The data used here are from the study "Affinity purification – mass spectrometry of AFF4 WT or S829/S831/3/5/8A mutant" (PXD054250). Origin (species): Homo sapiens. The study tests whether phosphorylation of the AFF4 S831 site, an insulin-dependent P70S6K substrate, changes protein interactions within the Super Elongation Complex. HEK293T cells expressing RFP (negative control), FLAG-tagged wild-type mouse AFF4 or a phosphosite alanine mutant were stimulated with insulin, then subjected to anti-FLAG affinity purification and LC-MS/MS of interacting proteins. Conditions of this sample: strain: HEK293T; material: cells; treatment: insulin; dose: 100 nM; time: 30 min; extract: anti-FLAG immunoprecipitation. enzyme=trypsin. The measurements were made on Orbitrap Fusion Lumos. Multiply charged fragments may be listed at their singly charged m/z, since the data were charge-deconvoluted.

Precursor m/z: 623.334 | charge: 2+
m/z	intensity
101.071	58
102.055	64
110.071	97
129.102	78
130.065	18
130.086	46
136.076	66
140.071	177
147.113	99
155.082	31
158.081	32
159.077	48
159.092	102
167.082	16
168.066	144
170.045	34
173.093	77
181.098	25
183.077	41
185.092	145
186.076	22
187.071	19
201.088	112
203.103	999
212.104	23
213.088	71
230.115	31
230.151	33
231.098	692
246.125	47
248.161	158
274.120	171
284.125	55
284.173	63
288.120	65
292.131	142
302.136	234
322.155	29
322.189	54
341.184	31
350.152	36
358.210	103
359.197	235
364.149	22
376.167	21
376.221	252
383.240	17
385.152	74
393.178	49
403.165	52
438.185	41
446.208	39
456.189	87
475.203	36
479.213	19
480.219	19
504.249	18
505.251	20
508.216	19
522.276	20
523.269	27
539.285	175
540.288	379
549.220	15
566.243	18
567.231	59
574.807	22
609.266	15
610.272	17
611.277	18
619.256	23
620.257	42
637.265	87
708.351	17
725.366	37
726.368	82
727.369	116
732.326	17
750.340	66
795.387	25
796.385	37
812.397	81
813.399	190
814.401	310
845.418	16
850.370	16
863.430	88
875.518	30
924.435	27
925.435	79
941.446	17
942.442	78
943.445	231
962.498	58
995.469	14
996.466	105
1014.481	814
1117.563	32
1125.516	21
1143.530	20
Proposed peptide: PDGTHELIVHK (confidence 0.90)
Mods: none
Molecular formula: C55H88N16O17
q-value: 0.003
Peptide ends: one end was not made by the enzyme
Order not shown by the fragments: G3-T4
Peak identities: 102.055 -> immonium E | 110.071 -> immonium H | 129.102 -> y1-H2O+ | 130.086 -> y1-NH3+ | 147.113 -> y1+ | 185.092 -> a2+ | 213.088 -> b2+ | 284.173 -> y2+ | 383.240 -> y3+ | 480.219 -> a5+ | 508.216 -> b5+ | 574.807 -> y10++ | 609.266 -> a6+ | 619.256 -> b6-H2O+ | 637.265 -> b6+ | 732.326 -> b7-H2O+ | 750.340 -> b7+ | 845.418 -> b8-H2O+ | 863.430 -> b8+ | 875.518 -> y7+ | 962.498 -> b9+